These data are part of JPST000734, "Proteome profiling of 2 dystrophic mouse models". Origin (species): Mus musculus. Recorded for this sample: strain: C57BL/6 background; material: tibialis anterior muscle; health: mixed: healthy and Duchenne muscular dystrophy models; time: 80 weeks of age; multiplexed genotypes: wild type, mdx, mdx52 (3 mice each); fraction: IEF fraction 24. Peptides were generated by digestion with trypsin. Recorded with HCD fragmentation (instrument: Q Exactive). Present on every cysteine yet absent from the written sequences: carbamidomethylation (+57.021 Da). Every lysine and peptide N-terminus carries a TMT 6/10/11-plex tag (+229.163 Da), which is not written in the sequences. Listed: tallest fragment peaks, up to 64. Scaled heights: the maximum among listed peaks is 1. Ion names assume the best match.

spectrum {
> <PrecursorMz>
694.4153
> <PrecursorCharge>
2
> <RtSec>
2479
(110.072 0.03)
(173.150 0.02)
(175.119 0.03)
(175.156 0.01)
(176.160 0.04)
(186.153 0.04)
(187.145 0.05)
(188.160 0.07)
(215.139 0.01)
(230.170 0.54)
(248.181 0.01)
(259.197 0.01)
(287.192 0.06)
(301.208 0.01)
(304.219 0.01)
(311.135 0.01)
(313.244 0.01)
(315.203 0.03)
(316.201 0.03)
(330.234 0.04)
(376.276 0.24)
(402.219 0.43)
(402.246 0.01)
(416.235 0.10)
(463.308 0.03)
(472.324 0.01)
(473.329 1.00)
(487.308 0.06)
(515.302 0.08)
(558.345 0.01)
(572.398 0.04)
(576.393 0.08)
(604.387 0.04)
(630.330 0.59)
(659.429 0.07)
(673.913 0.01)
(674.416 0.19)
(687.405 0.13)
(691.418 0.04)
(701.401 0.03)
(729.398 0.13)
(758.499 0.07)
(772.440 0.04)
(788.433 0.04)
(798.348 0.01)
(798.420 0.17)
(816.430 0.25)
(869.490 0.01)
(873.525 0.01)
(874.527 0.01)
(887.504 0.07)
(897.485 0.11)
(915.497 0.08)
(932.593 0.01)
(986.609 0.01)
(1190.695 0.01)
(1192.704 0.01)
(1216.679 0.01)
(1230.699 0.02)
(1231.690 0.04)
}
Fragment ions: 376.276 y1; 473.329 y2; 572.398 y3; 659.429 y4; 758.499 y5; 873.525 y6; 986.609 y7; 287.192 b1; 402.219 b2; 515.302 b3; 630.330 b4; 729.398 b5; 816.430 b6; 915.497 b7; 798.420 b6-H2O; 897.485 b7-H2O; 259.197 a1; 487.308 a3; 701.401 a5; 788.433 a6; 887.504 a7; 230.170 cleaved tag; 874.527 y6 13C
Peptide call: GDIDVSVPK
Reliability: 0.99
Modifications: only the fixed ones; Error: +2.6 ppm; Intensity explained: 76%; Bond coverage: 8 of 8; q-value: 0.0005; Source protein: AHNAK nucleoprotein (Ahnak, E9Q616); Protein's organism: Mus musculus; Residues whose order the peaks leave open: none